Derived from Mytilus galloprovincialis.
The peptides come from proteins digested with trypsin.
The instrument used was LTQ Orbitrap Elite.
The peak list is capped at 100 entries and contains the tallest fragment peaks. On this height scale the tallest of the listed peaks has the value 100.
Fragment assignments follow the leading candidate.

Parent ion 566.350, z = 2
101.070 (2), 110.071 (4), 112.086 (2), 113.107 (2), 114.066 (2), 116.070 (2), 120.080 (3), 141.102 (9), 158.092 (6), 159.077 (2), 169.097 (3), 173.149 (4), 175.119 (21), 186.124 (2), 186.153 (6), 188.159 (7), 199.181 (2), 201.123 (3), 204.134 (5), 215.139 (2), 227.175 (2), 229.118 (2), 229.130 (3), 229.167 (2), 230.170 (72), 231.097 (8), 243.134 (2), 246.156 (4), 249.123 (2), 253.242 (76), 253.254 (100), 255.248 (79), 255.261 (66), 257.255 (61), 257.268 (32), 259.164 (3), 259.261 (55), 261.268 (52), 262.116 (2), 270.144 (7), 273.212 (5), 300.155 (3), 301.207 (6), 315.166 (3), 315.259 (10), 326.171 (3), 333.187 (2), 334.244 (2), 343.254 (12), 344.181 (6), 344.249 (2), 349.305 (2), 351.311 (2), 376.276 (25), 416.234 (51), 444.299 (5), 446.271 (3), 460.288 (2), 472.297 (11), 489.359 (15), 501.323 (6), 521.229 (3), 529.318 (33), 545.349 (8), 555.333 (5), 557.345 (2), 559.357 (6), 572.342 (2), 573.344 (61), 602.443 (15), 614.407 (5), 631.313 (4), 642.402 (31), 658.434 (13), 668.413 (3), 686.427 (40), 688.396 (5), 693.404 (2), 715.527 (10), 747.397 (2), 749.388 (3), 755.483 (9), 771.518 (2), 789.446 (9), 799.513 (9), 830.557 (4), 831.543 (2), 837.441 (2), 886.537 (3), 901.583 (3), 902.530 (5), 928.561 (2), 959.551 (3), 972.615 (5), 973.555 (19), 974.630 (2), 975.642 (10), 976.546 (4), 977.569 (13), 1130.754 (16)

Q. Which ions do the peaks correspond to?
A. 175.12 y1 +R, 246.16 y2 +A, 333.19 y3 +S, 446.27 y4 +I, 559.36 y5 +I, 688.40 y6 +E, 789.45 y7 +T, 343.25 b1 +(tmt)-L, 444.30 b2 +T, 573.34 b3 +E, 686.43 b4 +I, 799.51 b5 +I, 886.54 b6 +S, 158.09 y1-NH3, 229.13 y2-NH3, 555.33 b3-H2O, 668.41 b4-H2O, 315.26 a1, 545.35 a3, 658.43 a4, 771.52 a5, 557.35 prec-H2O++, 112.09 immonium R-NH3, 230.17 tag ion

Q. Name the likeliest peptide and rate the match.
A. (tmt)-LTEIISAR
Reliability: very high, 99%

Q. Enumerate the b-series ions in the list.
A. b1, b2, b3, b4, b5 and b6.